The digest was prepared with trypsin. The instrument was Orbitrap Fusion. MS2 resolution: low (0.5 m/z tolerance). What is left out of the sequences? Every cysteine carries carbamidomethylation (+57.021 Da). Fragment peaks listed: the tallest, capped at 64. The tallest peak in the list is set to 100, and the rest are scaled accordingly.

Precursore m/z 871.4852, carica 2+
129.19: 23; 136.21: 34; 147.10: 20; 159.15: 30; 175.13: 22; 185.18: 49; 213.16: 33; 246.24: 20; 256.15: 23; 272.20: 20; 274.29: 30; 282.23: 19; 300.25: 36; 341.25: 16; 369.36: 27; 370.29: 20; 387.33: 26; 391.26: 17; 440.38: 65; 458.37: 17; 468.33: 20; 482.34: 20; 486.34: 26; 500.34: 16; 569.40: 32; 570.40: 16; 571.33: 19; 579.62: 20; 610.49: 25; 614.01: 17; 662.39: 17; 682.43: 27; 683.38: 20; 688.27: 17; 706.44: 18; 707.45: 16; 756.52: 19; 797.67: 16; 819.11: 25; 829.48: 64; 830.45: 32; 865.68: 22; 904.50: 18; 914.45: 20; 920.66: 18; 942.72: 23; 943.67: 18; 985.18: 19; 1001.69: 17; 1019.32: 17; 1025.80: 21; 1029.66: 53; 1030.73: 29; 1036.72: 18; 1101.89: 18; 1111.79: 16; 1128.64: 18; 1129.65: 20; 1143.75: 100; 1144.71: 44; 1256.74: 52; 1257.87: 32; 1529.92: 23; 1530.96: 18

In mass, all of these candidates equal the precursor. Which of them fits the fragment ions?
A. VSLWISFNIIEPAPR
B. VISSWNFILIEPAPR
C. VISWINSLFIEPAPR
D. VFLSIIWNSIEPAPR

C

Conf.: 0.99
Peak assignments: [(159.15, "W immonium"), (175.13, "y1"), (185.18, "a2"), (213.16, "b2"), (272.20, "y2"), (282.23, "b3-18"), (300.25, "b3"), (440.38, "y4"), (458.37, "a4"), (468.33, "b4-18"), (486.34, "b4"), (569.40, "y5"), (571.33, "a5"), (682.43, "y6"), (829.48, "y7"), (830.45, "y7+i"), (942.72, "y8"), (1029.66, "y9"), (1030.73, "y9+i"), (1143.75, "y10"), (1144.71, "y10+i"), (1256.74, "y11"), (1257.87, "y11+i"), (1529.92, "y13"), (1530.96, "y13+i")]